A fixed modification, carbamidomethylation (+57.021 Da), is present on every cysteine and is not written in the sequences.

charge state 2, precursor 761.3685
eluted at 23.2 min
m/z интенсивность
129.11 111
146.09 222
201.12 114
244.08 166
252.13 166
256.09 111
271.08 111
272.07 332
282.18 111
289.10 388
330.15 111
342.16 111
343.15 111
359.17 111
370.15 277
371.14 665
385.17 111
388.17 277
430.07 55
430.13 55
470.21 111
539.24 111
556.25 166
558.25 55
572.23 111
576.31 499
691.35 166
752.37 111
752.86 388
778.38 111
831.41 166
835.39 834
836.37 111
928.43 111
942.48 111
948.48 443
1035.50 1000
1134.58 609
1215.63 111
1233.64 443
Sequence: QCVVSLGSDTGGSVR
Probability: 0.99
Also possible: none close
Modified residues: only the fixed ones
Intensity explained: 77%
Protein: Glutamyl-tRNA(Gln) amidotransferase subunit A, chloroplastic/mitochondrial (LOC101509309, A0A1S2Y615)
Residues: 207-221
Protein's organism: Cicer arietinum
Order not shown by the fragments: Q1-C2, T10-R15
Annotated peaks: [(201.12, "int. SL"), (272.07, "b2-NH3"), (289.10, "b2"), (370.15, "b3-H2O"), (371.14, "b3-NH3"), (388.17, "b3"), (470.21, "b4-NH3"), (556.25, "b5-H2O"), (576.31, "y6"), (691.35, "y7"), (752.37, "prec-H2O²⁺"), (752.86, "prec-NH3²⁺"), (778.38, "y8"), (831.41, "b8"), (835.39, "y9"), (928.43, "b9-H2O"), (948.48, "y10"), (1035.50, "y11"), (1134.58, "y12"), (1215.63, "y13-H2O"), (1233.64, "y13")]

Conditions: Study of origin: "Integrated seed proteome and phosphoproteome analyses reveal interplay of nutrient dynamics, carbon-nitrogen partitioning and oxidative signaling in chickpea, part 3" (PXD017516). The sample derives from Cicer arietinum. Protease used: trypsin. Instrument = TripleTOF 6600.